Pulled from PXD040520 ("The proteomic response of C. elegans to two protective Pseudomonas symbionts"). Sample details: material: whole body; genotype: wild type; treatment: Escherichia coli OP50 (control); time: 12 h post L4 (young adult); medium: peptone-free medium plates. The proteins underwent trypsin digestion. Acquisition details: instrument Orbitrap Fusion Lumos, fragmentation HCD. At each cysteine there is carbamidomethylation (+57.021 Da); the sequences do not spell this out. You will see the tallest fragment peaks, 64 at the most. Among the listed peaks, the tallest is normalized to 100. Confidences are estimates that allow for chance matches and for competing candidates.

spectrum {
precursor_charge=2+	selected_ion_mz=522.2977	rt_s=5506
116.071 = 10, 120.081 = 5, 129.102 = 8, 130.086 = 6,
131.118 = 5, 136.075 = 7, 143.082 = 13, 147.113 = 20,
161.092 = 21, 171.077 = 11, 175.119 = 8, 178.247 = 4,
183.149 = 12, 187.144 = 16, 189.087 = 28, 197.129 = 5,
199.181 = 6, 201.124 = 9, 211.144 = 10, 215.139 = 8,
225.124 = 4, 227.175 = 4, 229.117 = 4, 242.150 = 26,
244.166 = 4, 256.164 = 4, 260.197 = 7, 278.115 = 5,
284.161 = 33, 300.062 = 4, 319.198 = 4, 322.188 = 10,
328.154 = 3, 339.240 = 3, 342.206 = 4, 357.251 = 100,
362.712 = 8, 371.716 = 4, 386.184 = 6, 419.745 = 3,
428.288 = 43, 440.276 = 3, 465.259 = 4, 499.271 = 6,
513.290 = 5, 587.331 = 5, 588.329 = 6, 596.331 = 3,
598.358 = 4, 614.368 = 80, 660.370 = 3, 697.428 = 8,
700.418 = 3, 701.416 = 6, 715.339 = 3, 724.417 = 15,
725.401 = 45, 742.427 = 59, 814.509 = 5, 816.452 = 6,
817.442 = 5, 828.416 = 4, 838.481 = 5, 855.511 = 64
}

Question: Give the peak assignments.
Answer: 147.113 [y1], 260.197 [y2], 357.251 [y3], 428.288 [y4], 614.368 [y5], 742.427 [y6], 371.716 [y6^2], 855.511 [y7], 189.087 [b2], 129.102 [y1-H2O], 130.086 [y1-NH3], 339.240 [y3-H2O], 725.401 [y6-NH3], 838.481 [y7-NH3], 419.745 [y7-NH3^2], 171.077 [b2-H2O], 284.161 [b3-H2O], 161.092 [a2], 513.290 [p-H2O^2], 183.149 [internal-PI-CO], 187.144 [internal-TL-CO], 197.129 [internal-TL-H2O], 211.144 [internal-PI], 215.139 [internal-TL], 242.150 [internal-LQ], 386.184 [internal-QWA], 499.271 [internal-LQWA]

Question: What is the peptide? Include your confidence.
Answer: STLQWAPIK [confident]

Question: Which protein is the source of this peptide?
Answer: Probable methylcrotonoyl-CoA carboxylase beta chain, mitochondrial (mccc-2, P34385), residues 69 to 77.

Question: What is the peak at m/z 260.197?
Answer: The peak at m/z 260.197 belongs to y2, i.e. the last 2 residues (IK), charge 1+.

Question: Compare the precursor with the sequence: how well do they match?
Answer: theoretical_mz=522.2978; error=-0.3 ppm.

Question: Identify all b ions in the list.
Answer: b2.